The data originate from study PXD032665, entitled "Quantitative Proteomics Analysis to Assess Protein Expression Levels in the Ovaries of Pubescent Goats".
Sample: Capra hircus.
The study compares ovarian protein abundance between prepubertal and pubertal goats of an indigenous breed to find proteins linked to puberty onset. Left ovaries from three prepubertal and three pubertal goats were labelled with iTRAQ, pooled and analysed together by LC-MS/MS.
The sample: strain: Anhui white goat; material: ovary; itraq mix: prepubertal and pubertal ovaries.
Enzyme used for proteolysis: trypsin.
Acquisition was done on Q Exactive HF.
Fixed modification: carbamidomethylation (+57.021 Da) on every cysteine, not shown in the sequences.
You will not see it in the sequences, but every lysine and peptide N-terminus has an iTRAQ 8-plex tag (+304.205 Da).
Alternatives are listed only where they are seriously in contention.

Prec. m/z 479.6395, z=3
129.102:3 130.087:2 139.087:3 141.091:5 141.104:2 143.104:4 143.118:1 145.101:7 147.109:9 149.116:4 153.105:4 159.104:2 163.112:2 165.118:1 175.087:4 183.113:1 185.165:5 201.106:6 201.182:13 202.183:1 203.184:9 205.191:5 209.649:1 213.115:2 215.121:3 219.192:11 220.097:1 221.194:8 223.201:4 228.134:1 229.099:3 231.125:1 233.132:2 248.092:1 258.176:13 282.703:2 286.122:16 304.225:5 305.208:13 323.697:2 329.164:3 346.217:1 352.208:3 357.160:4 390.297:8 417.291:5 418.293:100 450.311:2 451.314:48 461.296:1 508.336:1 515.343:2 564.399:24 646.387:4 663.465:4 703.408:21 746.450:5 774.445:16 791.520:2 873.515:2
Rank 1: LPMGAVIK
How sure: secure, 99%
Precursor error: -5.5 ppm; Share of listed intensity explained: 64%; From protein: Amine oxidase (MAOA, A0A452EMC8); Species: Capra hircus; Precursor neutral mass: 1435.897 Da; Residues the ladder does not order: none
Marked peaks: int. PM-CO = 201.106, int. GAV = 228.134, int. PM = 229.099, y2++ = 282.703, int. PMG = 286.122, tag ion = 305.208, int. PMGA = 357.160, a1 = 390.297, b1 = 418.293, y1 = 451.314, b2 = 515.343, y2 = 564.399, b3 = 646.387, y3 = 663.465, b4 = 703.408, a5 = 746.450, b5 = 774.445, y5 = 791.520, b6 = 873.515